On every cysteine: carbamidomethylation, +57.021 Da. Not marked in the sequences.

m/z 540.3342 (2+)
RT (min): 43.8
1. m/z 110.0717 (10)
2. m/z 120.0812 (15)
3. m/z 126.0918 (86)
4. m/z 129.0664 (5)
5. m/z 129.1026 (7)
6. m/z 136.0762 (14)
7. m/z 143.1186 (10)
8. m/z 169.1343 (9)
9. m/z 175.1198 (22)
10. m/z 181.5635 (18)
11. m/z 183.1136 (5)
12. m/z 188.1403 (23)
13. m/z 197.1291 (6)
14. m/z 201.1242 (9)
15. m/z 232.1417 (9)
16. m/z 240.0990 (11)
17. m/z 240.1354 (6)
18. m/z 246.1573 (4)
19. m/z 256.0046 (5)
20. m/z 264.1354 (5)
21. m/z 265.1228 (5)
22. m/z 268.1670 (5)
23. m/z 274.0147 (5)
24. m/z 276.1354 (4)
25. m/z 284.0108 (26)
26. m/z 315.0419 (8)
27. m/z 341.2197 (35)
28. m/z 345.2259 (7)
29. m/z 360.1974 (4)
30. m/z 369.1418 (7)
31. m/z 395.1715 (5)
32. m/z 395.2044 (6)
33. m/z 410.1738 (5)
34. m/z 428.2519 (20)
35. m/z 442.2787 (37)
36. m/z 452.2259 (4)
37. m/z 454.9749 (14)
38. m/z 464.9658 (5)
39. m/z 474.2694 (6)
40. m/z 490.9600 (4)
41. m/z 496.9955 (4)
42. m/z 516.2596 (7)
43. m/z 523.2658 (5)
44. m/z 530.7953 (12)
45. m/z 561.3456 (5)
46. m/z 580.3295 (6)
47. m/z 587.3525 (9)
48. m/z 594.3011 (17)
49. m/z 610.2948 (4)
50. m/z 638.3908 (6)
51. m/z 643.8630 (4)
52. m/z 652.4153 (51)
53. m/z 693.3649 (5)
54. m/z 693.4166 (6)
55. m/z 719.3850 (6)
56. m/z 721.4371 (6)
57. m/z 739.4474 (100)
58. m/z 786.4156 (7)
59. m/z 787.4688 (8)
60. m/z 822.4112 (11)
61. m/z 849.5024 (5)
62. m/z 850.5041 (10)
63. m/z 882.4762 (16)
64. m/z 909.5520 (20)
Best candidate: K(ac)K(ac)SPLPIGR
Estimated probability: 90%
Chemical formula: C49H86N14O13; Explained intensity: 50%; Bond coverage: 7 of 8; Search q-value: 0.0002; Taxon: Saccharomyces cerevisiae
Matched peaks:
126.0918	immonium K(ac)-17
143.1186	a1
175.1198	y1
232.1417	y2
268.1670	internal PIG
341.2197	b2
345.2259	y3
428.2519	b3
442.2787	y4
638.3908	b5
652.4153	y6
721.4371	y7-18
739.4474	y7
909.5520	y8

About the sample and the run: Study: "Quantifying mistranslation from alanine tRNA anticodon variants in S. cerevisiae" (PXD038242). The biological material was derived from Saccharomyces cerevisiae. Sample conditions: material: cells; medium: medium lacking leucine and uracil. Enzyme used for proteolysis: trypsin. How were the spectra acquired? On Orbitrap Eclipse, using HCD.